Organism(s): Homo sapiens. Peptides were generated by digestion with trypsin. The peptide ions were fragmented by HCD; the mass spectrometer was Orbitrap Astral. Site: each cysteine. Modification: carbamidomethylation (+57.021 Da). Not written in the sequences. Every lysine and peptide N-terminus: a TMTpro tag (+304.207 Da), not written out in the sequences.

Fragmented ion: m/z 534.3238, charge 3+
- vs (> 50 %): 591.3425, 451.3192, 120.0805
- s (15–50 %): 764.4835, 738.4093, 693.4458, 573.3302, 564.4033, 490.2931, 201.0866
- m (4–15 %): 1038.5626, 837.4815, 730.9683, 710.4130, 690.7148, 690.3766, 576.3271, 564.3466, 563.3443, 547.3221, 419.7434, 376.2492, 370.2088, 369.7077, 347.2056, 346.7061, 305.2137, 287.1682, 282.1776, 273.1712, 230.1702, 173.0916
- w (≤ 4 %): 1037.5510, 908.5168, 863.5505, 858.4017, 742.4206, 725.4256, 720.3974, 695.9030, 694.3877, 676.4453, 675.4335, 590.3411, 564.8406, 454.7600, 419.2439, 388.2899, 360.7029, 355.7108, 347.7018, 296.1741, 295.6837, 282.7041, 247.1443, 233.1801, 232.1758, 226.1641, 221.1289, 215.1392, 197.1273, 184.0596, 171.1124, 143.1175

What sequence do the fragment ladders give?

Precursor at m/z 534.3238 and 3+, hence neutral mass 1599.950 Da.

Take water plus a proton (19.018) as the start and read the y series from the C-terminus:
y1 451.3192: +432.3014 = K(+304.21)
y2 564.4033: +113.0841 = L/I
y3 693.4458: +129.0425 = E
y4 764.4835: +71.0377 = A
y5 863.5505: +99.0670 = V
Remainder from the last y ion to MH+: 737.41 = residues not identified by this step

b-ion ladder, read starting at the N-terminus, from a single proton (1.007):
b1 376.2492: +375.2419 = A with the terminal +304.21
b2 490.2931: +114.0439 = N
b3 591.3425: +101.0494 = T
b4 738.4093: +147.0668 = F
b5 837.4815: +99.0722 = V
b6 908.5168: +71.0353 = A
b7 1037.5510: +129.0342 = E
MH+ minus water minus the last b ion: 545.40 = a gap consistent with K(+304.21) + L/I

ANTFVAELK is the matched peptide, and its calculated mass is 1599.948 Da. These steps cannot tell L from I.

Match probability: 99%
Explained peaks: [(120.0805, "F immonium"), (143.1175, "int(VA-CO)"), (171.1124, "int(VA)"), (173.0916, "int(AE-CO)"), (201.0866, "int(AE)"), (226.1641, "y1^2+"), (247.1443, "int(FV)"), (282.7041, "y2^2+"), (305.2137, "whole tag"), (376.2492, "b1"), (451.3192, "y1"), (490.2931, "b2"), (563.3443, "a3"), (564.4033, "y2"), (573.3302, "b3-H2O"), (591.3425, "b3"), (675.4335, "y3-H2O"), (693.4458, "y3"), (710.4130, "a4"), (720.3974, "b4-H2O"), (738.4093, "b4"), (764.4835, "y4"), (837.4815, "b5"), (863.5505, "y5"), (908.5168, "b6"), (1037.5510, "b7")]